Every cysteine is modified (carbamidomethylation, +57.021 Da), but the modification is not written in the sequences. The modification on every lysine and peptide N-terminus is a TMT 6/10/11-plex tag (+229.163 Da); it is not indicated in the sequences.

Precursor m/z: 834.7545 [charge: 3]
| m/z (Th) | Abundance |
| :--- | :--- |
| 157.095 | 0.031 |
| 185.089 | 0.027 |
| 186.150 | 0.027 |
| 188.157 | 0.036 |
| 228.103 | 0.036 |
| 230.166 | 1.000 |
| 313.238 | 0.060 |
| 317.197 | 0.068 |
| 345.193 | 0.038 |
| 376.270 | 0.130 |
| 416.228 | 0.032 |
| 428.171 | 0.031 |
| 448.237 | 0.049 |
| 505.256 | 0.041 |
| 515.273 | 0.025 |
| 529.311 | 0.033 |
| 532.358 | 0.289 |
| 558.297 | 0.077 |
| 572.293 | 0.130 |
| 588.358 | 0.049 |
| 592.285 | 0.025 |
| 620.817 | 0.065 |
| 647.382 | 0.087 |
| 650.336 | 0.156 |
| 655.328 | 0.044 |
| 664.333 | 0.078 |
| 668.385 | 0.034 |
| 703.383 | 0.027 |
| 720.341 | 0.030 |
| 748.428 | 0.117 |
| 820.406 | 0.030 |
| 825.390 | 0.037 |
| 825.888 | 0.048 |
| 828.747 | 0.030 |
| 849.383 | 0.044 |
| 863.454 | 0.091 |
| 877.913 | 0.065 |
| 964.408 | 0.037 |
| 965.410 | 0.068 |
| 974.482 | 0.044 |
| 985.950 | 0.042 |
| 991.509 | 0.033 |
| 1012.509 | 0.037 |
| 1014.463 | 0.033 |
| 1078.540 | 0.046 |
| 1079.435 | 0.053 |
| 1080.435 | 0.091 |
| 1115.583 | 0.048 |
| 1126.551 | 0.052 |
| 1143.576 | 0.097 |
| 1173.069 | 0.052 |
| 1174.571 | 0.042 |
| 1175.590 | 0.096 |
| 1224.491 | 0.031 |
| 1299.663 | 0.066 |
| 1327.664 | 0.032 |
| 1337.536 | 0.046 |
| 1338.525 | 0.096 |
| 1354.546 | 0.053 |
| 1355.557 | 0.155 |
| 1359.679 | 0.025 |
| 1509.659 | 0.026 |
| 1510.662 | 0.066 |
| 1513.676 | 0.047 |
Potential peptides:
1. DALREQSNPSPSQDTDGVK (99%)
Modified residues: only the fixed ones
Chemical formula: C98[13C]8H174N28[15N]2O39
Theoretical neutral mass: 2501.2764 Da
Precursor mass error: -13.8 ppm
Matched intensity: 66%
Backbone bonds with an ion: 15 of 18
From protein: Signal-induced proliferation-associated 1-like protein 3 (Sipa1l3, G3X9J0)
Position in protein: 85-103
Measured neutral mass: 2501.242 Da
Interpreted peaks:
157.095: internal GV
185.089: internal PS
230.166: tag ion
317.197: a1
345.193: b1
376.270: y1
416.228: b2
428.171: internal PSQD
515.273: b7 2+
529.311: b3
532.358: y3
572.293: b8 2+
620.817: b9 2+
647.382: y4
655.328: b10-H2O 2+
664.333: b10 2+
668.385: b4-NH3
748.428: y5
820.406: b13 2+
828.747: precursor-H2O 3+
863.454: y6
877.913: b14 2+
974.482: y7-NH3
985.950: b16 2+
991.509: y7
1012.509: b7-NH3
1014.463: b17 2+
1078.540: y8
1115.583: a8
1126.551: b8-NH3
1143.576: b8
1175.590: y9
1299.663: a10
1327.664: b10
1359.679: y11

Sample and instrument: Sample: Mus musculus. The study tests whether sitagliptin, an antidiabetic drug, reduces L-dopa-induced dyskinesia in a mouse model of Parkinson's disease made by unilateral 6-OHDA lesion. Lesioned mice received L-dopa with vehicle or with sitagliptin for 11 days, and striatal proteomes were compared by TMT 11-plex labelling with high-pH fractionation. The digesting enzyme was trypsin. Instrument: Orbitrap Exploris 240 (fragmentation by HCD).